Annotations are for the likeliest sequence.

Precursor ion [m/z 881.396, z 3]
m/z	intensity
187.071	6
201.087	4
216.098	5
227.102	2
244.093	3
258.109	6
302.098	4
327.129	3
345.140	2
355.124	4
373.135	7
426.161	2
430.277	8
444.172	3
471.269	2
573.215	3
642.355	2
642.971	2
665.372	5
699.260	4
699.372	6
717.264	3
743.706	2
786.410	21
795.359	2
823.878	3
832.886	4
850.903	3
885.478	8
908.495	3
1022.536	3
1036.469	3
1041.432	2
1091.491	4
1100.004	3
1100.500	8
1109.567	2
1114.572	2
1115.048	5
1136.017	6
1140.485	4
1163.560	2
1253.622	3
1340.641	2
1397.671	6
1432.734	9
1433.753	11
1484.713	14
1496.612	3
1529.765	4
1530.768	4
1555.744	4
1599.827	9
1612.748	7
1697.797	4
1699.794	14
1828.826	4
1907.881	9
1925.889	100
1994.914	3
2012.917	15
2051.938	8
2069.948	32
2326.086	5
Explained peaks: b2 (187.071) | internal EA (201.087) | a3 (216.098) | internal PE (227.102) | b3 (244.093) | internal GEA (258.109) | internal DGE (302.098) | a4 (345.140) | b4-H2O (355.124) | b4 (373.135) | b5-H2O (426.161) | y4 (430.277) | b5 (444.172) | b6 (573.215) | y6 (642.355) | b8-H2O (699.260) | y7 (699.372) | b8 (717.264) | y8 (786.410) | y9 (885.478) | y10 (1022.536) | y24-NH3++ (1091.491) | y24++ (1100.004) | y11 (1109.567) | y13 (1253.622) | y14 (1340.641) | y15 (1397.671) | y16 (1484.713) | y17 (1555.744) | y18 (1612.748) | y19 (1699.794) | y20 (1828.826) | y21-H2O (1907.881) | y21 (1925.889) | y22-H2O (1994.914) | y22 (2012.917) | y23-H2O (2051.938) | y23 (2069.948)
Suggested sequence: ADGEAEGSPESGASGSGSSHVSGPDIAAR, probability 90%
Formula: C104H164N34O47
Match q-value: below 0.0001
Taxon: Sordaria macrospora

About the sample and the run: Organism: Sordaria macrospora. Proteogenomics study refining the genome annotation of the model fungus Sordaria macrospora by combining database searches, six-frame translation and de novo peptide sequencing. Wild-type mycelium was grown in different media (BMM, CM, SWG) and for different times (2 to 7 days) to cover developmental and physiological states, including detection of A-to-I RNA editing events. Sample conditions: strain: R19027 (wild type); genotype: wild type; genome: PRJNA391581; material: mycelium; time: 7 days; medium: BMM liquid medium; method: trypsin digestion, pH 8. The protease here was trypsin.